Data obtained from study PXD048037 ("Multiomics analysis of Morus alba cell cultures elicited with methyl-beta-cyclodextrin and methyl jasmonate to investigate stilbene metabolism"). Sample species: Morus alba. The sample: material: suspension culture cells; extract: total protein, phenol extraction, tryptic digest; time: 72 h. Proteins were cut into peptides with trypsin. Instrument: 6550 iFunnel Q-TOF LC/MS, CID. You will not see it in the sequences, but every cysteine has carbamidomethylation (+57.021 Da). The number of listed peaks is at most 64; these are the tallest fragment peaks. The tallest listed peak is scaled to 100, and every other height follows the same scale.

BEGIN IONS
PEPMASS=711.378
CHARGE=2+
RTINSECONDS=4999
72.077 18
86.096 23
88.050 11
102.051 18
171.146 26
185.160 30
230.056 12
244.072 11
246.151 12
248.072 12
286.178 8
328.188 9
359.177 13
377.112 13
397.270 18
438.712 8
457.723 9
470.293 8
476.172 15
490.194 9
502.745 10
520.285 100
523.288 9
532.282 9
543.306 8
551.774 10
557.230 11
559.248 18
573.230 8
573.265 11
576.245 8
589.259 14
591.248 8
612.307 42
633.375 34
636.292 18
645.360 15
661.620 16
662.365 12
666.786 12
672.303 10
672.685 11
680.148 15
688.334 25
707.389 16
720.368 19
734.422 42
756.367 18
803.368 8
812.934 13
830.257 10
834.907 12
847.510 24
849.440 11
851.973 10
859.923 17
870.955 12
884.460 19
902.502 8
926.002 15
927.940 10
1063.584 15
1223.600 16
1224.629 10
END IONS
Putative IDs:
  VVCSELTIPTFR, probability 99%
Mods: only the fixed ones; Chemical formula: C63H104N16O19S; Calculated monoisotopic mass: 1420.7384 Da; Share of listed intensity explained: 42%; Precursor neutral mass: 1420.741 Da; Termini: one end was not made by the enzyme; Order taken from the database: S4-E5, P9-R12
Fragment matches: y4 = 520.285 | y10++ = 612.307 | y6 = 734.422 | y5 = 633.375 | a2 = 171.146 | b6 = 688.334 | y7 = 847.510 | Imm-L/I = 86.096 | b8-H2O = 884.460 | y10 = 1223.600 | y9 = 1063.584 | b3 = 359.177 | int. CSE = 377.112 | b5-H2O = 557.230 | y9-H2O++ = 523.288 | y9++ = 532.282 | int. CSEL = 490.194